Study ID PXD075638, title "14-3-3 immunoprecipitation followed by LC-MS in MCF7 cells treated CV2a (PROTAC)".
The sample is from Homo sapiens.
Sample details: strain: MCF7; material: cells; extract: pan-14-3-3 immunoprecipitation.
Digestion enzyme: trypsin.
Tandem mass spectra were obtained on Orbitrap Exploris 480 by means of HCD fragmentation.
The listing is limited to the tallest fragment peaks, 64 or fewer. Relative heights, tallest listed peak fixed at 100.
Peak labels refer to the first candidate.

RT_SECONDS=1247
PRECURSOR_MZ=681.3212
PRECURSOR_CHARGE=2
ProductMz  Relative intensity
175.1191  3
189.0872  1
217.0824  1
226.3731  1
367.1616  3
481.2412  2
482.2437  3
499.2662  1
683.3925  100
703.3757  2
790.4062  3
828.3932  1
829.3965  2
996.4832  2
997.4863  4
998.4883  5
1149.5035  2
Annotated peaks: y1+ +R 175.1191, b4+ 367.1616
Likeliest peptide: PGPDPAPEAEPER (0.50); alternatively other (0.50)
Neutral mass: 1360.628 Da